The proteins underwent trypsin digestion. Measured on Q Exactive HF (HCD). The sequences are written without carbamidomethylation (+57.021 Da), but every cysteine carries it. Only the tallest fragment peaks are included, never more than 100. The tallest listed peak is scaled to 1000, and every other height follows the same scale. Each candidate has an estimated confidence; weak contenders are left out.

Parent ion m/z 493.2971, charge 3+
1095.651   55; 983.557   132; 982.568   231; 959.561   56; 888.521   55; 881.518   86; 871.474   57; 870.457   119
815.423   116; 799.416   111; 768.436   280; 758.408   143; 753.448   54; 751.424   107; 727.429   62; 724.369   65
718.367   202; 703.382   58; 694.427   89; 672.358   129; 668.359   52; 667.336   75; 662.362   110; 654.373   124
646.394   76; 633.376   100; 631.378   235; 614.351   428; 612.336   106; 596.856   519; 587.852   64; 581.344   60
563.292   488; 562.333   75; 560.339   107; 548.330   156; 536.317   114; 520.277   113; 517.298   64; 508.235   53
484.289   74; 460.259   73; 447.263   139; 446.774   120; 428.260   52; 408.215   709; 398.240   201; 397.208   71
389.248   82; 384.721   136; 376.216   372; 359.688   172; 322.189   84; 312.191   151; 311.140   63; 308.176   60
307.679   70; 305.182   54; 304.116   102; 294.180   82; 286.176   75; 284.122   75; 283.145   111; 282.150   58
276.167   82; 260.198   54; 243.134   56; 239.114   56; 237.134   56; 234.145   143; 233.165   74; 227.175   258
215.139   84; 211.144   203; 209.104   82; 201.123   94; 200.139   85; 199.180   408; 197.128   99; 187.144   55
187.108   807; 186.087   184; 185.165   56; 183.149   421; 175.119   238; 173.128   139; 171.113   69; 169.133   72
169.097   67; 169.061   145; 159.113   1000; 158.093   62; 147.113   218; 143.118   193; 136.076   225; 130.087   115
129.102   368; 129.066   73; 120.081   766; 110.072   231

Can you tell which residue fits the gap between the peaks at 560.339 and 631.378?
Between the peaks lies a gap of 71.039, matching alanine (A), for which the residue mass is 71.037.

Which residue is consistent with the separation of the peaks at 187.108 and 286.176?
Here the gap is 99.068, a match for valine (V) with its residue mass of 99.068.

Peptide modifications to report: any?
No, none.

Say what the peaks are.
mz,ion
147.113,y_1 +K
234.145,y_2 +S
305.182,y_3 +A
376.216,y_4 +A
560.339,y_6 +IA
631.378,y_7 +A
768.436,y_8 +H
384.721,y_8^2
881.518,y_9 +L
982.568,y_10 +T
1095.651,y_11 +I
548.330,y_11^2
596.856,y_12^2 +P
398.240,y_12^3
646.394,y_13^2 +V
187.108,b_2 +SV
286.176,b_3 +V
129.102,y_1-H2O
130.087,y_1-NH3
614.351,y_7-NH3
307.679,y_7-NH3^2
587.852,y_12-H2O^2
169.097,b_2-H2O
159.113,a_2
294.180,int. PIT-H2O
312.191,int. PIT
322.189,int. LHA
562.333,int. PITLH
633.376,int. PITLHA
110.072,imm. H

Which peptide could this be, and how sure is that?
SVVPITLHAIAAASK (prob. 99%)
Probable co-eluting peptide: GQYFIAHVPGFSR (3+), giving y_1 175.119, b_2 186.087, y_5 563.292, y_6 662.362, y_7 799.416, y_8 870.457